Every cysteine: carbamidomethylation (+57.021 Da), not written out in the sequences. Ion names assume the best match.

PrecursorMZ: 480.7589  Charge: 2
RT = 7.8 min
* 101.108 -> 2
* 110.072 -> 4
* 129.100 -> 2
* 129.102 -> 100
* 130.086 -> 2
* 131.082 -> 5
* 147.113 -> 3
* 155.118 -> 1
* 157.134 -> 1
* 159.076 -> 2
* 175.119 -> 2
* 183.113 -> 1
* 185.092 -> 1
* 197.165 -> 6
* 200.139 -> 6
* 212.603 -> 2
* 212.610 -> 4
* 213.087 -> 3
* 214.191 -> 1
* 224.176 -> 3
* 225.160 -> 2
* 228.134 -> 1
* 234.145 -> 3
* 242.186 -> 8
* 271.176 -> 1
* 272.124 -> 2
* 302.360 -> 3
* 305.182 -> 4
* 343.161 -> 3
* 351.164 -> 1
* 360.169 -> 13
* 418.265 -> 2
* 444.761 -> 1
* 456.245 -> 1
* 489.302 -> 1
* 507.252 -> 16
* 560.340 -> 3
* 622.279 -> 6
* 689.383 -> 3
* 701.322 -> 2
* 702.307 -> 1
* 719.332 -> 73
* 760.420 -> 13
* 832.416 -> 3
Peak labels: y1+ +R = 175.119; y5+ = 507.252; y6+ +D = 622.279; y7+ +P = 719.332; y7++ = 360.169; y8+ +I = 832.416; b2+ +KI = 242.186; y7-H2O+ = 701.322; y7-NH3+ = 702.307; y7-H2O++ = 351.164; b2-H2O+ = 224.176; b2-NH3+ = 225.160; a1+ = 101.108; a2+ = 214.191; int(SA-CO) = 131.082; int(SA) = 159.076; int(PD-CO) = 185.092; int(PD) = 213.087
Likeliest peptide: KIPDSSASR (prob. 50%); else KLPDSSASR (prob. 50%)
I/L variants: identical fragment masses.
Precursor neutral mass: 959.503 Da

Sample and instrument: The origin of the sample is Legionella pneumophila. Digest: trypsin. Fragmentation by HCD; spectra measured on Q Exactive.